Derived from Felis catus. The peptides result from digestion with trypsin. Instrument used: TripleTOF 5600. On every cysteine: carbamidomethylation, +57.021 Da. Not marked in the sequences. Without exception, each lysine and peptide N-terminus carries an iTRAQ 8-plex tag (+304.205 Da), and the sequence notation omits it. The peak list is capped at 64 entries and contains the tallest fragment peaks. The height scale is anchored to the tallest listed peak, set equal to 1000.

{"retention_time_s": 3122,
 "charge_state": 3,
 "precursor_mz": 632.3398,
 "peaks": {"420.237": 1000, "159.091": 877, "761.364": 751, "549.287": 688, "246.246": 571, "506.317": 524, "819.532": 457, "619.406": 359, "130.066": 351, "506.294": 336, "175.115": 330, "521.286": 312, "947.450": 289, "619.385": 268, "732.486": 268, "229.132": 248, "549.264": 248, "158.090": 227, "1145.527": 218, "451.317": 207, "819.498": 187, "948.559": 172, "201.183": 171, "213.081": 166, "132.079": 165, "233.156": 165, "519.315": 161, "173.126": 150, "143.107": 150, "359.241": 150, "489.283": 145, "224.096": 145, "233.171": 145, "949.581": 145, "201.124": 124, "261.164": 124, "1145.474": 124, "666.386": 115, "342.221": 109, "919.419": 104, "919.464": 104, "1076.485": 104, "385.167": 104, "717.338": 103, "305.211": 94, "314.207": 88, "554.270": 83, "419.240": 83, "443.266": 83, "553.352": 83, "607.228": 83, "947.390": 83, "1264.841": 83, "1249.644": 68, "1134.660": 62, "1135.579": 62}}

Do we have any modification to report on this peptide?
Nope.

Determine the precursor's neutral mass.
1893.998 Da, calculated as (m/z − 1.00728) × 3.

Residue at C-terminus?
Arginine, R.

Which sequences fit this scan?
DEPDWESLIFLAR [secure]

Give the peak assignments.
y1-NH3 158.09
Imm-W 159.09
internal SL 201.12
y2-NH3 229.13
intact tag 305.21
internal SLI 314.21
y3 359.24
b1 420.24
y4-NH3 489.28
y4 506.32
a2 521.29
b2 549.29
y5 619.39
y6 732.49
b4 761.36
y7 819.50
b5 947.45
y8 948.56
b6 1076.49
b7-H2O 1145.53
y10 1249.64